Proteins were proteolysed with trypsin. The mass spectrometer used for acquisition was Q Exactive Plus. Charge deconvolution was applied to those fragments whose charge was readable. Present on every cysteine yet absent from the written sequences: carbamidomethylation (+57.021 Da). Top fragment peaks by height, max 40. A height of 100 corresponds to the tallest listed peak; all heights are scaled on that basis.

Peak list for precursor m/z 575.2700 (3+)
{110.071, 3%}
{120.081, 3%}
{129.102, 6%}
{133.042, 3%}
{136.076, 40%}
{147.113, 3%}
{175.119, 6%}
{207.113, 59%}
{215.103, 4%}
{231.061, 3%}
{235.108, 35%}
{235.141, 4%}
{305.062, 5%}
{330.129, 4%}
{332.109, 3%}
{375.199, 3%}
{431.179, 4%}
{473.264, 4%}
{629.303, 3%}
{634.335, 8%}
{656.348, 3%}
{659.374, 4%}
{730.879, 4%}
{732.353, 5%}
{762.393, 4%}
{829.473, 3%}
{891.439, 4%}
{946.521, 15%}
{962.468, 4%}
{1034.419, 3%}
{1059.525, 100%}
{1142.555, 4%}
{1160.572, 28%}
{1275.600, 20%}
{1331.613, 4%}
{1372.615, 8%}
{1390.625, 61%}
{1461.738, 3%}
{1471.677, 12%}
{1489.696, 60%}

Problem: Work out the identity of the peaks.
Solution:
175.12 → y1+ +R
375.20 → y3+ +AE
634.34 → y5+ +MK
762.39 → y6+ +Q
891.44 → y7+ +E
962.47 → y8+ +A
1059.53 → y9+ +P
1160.57 → y10+ +T
1275.60 → y11+ +D
1390.63 → y12+ +D
1489.70 → y13+ +V
235.11 → b2+ +AY
1142.56 → y10-H2O+
629.30 → y11-H2O++
1372.62 → y12-H2O+
1471.68 → y13-H2O+
207.11 → a2+
215.10 → internal-VD
231.06 → internal-DD
330.13 → internal-VDD
332.11 → internal-DDT
431.18 → internal-VDDT
136.08 → Y immonium

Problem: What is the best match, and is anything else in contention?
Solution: AYVDDTPAEQMKAER, 99%